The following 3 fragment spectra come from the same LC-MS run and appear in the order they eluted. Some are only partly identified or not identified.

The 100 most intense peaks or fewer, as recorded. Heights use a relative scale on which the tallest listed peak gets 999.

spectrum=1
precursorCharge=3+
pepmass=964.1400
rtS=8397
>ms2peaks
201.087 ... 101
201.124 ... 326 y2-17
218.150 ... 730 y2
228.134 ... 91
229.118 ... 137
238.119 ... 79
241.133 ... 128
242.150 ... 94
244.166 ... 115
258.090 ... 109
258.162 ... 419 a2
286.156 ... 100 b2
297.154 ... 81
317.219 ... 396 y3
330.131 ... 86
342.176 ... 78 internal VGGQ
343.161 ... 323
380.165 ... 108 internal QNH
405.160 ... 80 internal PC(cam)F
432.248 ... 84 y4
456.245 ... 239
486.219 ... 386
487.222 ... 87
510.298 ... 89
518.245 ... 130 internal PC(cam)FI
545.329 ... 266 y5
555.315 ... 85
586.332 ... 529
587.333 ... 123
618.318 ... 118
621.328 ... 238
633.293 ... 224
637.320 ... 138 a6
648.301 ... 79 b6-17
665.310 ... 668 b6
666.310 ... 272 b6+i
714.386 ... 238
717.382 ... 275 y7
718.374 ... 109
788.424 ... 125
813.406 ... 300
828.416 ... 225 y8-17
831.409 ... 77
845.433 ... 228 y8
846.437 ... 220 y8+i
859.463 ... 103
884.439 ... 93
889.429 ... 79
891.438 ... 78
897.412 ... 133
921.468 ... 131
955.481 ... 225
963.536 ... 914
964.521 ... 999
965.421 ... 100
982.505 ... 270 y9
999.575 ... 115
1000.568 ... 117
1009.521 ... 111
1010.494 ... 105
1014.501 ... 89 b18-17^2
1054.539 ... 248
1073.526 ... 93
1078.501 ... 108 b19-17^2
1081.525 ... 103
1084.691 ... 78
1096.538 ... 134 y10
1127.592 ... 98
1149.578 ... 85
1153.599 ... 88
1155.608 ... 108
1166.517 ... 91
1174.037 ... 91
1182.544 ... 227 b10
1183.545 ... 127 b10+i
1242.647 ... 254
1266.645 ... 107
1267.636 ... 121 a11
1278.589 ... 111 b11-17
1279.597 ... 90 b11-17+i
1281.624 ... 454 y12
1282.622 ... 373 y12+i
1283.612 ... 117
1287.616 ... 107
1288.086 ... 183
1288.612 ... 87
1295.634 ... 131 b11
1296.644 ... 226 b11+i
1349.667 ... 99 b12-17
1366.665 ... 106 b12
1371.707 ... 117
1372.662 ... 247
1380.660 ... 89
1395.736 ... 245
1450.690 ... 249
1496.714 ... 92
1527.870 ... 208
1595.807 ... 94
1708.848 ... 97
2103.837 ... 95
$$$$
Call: WVGGQHPC(cam)FIIAEIGQNHQGDLDVAK with an M+1 precursor
Confidence: 0.90
Also possible: n/a
Elemental formula: C128H193N37O38S | From protein: N-acetylneuraminate-9-phosphate synthase (NANS, Q9NR45)

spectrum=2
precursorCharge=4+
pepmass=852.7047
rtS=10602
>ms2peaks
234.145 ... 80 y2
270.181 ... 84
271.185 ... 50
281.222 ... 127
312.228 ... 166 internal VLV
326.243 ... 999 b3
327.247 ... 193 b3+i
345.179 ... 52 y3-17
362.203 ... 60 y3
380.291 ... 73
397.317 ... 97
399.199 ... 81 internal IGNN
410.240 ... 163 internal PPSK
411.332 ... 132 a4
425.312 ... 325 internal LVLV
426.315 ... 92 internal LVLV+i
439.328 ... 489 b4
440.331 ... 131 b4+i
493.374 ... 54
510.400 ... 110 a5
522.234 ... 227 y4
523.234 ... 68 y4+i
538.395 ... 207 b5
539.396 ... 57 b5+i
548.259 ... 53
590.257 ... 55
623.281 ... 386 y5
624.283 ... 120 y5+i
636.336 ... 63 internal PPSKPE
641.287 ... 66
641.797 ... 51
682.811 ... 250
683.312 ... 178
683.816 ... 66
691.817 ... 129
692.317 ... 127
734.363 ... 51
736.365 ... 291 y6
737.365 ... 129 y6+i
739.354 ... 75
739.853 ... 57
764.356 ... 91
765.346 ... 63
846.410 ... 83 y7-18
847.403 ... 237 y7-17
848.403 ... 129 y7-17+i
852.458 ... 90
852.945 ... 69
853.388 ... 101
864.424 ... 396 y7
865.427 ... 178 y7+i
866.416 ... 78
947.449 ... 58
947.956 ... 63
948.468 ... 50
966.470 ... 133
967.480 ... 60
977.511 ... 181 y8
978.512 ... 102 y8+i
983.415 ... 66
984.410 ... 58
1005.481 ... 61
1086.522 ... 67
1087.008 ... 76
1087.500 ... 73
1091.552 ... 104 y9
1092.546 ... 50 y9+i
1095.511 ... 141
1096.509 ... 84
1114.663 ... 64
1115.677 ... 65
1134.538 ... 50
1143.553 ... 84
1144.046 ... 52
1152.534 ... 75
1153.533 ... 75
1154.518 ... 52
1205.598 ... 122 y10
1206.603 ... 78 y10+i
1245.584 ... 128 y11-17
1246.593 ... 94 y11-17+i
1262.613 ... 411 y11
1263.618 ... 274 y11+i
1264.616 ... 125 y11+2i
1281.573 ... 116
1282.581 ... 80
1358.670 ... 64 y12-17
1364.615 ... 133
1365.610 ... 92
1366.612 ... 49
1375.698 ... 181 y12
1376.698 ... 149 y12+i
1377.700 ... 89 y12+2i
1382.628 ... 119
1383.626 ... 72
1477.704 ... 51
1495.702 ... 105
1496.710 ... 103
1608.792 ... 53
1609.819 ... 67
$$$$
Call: LLVLVPPSKPEC(cam)GIEGETIIGNNIQLTC(cam)QSK
Confidence: 0.90
Also possible: n/a
Elemental formula: C148H251N39O48S2 | From protein: Cell surface A33 antigen (GPA33, Q99795)

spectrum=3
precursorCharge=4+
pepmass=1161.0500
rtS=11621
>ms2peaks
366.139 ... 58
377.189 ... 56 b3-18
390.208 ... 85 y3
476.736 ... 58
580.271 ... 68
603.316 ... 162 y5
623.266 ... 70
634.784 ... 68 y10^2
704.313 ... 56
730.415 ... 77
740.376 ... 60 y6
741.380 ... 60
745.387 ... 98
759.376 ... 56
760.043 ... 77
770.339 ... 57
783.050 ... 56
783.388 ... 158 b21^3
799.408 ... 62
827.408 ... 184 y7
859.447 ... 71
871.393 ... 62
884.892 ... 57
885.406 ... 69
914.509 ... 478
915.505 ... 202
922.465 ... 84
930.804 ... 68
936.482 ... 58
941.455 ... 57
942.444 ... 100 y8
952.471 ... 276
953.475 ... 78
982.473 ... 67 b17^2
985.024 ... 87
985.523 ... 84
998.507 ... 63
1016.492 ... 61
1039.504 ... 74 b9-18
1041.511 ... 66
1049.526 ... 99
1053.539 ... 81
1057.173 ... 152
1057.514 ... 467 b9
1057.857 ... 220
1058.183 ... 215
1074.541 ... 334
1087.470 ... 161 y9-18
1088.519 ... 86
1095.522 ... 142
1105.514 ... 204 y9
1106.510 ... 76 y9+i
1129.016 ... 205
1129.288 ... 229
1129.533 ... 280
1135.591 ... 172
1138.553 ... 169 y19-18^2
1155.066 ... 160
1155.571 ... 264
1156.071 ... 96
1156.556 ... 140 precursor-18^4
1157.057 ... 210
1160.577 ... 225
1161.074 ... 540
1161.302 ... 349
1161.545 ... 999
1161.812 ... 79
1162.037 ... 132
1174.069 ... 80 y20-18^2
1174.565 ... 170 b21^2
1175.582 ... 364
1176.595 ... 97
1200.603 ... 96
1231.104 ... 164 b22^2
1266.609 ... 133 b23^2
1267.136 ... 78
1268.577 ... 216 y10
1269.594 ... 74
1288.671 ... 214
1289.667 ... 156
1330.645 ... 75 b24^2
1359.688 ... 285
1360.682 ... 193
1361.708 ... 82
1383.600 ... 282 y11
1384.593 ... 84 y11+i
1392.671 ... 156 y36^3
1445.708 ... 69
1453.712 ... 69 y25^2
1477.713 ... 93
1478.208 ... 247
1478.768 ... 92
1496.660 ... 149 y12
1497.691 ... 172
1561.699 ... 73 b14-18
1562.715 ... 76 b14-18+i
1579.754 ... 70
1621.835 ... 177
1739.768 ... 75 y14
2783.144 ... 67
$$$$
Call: KHEAFESDLAAHQDRVEQ(deam)IAAIAQELNELDYYDSHNVNTR
Confidence: 0.60
Also possible: KHEAFESDLAAHQDRVEQIAAIAQ(deam)ELNELDYYDSHNVNTR - 0.15; KHEAFESDLAAHQ(deam)DRVEQIAAIAQELNELDYYDSHNVNTR - 0.05
The fragments leave the site open.
From protein: Alpha-actinin-4 (ACTN4, O43707)

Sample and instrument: The sample originates from Homo sapiens. The sample: material: colon mucosa biopsy (sigmoid); clinical group: ulcerative colitis (non-inflamed tissue); method: nanoLC C18, Q Exactive Plus, positive DDA, label-free. The enzyme used for digestion was trypsin. MS/MS fragmentation: HCD.